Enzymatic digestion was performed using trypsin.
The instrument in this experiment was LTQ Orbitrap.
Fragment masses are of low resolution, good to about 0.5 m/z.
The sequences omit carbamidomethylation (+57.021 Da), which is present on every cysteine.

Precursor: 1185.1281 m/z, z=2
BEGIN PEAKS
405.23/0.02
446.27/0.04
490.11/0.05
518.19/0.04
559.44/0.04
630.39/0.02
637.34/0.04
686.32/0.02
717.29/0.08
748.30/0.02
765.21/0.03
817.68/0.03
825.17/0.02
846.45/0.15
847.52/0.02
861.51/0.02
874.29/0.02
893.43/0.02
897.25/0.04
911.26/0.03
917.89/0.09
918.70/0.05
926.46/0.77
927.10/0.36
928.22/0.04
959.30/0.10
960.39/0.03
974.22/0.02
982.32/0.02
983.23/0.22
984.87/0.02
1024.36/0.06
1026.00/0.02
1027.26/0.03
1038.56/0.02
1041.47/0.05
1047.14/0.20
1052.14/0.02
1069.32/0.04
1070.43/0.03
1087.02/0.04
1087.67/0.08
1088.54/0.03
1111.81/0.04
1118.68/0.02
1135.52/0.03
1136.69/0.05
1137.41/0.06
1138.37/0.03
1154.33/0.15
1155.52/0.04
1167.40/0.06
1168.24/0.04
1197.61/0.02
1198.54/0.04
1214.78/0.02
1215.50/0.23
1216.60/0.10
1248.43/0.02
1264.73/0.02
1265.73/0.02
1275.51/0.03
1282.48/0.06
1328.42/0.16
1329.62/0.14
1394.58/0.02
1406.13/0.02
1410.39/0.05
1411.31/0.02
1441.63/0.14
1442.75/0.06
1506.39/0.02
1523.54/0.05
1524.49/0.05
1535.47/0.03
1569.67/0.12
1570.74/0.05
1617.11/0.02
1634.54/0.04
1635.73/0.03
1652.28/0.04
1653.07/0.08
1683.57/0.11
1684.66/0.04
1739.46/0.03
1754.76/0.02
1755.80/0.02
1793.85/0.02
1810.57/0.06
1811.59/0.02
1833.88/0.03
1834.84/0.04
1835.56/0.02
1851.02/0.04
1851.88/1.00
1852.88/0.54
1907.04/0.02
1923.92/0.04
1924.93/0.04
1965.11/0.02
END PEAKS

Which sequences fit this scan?
FEGALPANQLIQQIESALEVAK
Certainty: 99%

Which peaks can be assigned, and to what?
446.27 [y4], 490.11 [a5], 518.19 [b5], 630.39 [y6], 686.32 [b7], 717.29 [y7], 846.45 [y8], 847.52 [y8 isotope], 911.26 [b9-NH3], 917.89 [y17-H2O^2+ or y17-NH3^2+], 926.46 [y17^2+], 959.30 [y9], 960.39 [y9 isotope], 983.23 [y18^2+], 1024.36 [b10-NH3], 1041.47 [b10], 1047.14 [y20^2+], 1069.32 [y10-H2O], 1137.41 [b11-NH3], 1138.37 [b11-NH3 isotope], 1154.33 [b11], 1155.52 [b11 isotope], 1197.61 [y11-H2O], 1198.54 [y11-NH3], 1215.50 [y11], 1216.60 [y11 isotope], 1282.48 [b12], 1328.42 [y12], 1441.63 [y13], 1442.75 [y13 isotope], 1523.54 [b14], 1524.49 [b14 isotope], 1569.67 [y14], 1570.74 [y14 isotope], 1634.54 [b15-H2O], 1683.57 [y15], 1684.66 [y15 isotope], 1793.85 [b17-NH3], 1833.88 [y17-H2O], 1834.84 [y17-NH3], 1851.88 [y17], 1852.88 [y17 isotope], 1923.92 [b18], 1924.93 [b18 isotope]

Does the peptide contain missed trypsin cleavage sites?
Zero missed sites.

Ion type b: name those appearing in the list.
b5, b7, b10, b11, b12, b14 and b18.